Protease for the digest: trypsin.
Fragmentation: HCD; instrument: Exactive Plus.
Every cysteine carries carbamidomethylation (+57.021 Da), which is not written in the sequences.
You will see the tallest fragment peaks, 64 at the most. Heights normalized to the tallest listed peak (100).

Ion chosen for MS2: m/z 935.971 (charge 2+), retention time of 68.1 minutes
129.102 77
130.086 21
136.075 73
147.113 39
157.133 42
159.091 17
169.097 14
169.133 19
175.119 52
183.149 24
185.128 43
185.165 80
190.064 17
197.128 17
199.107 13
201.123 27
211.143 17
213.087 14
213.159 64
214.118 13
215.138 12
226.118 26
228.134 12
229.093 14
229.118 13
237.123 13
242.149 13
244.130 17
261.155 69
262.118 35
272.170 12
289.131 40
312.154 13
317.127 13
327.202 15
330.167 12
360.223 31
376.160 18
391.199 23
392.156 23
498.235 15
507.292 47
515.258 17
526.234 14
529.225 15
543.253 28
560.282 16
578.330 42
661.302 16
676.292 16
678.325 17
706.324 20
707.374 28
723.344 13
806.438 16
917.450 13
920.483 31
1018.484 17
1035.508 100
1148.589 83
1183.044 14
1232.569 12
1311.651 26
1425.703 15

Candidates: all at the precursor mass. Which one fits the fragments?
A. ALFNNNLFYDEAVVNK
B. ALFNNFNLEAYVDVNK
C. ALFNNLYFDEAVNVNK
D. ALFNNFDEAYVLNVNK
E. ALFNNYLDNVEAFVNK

(E)

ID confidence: confident, 99%
Assigned peaks:
y1-H2O 129.102
y1-NH3 130.086
Imm-Y 136.075
y1 147.113
a2 157.133
b2 185.128
internal-LD-CO 201.123
internal-NV 214.118
internal-NN 229.093
internal-LD 229.118
y2-NH3 244.130
y2 261.155
internal-FN 262.118
y3 360.223
internal-FNN 376.160
internal-NYL 391.199
internal-NNY 392.156
y4 507.292
b5-NH3 543.253
b5 560.282
y5 578.330
b6-NH3 706.324
y6 707.374
b6 723.344
y7 806.438
y8 920.483
y9-NH3 1018.484
y9 1035.508
y10 1148.589
y11 1311.651
y12 1425.703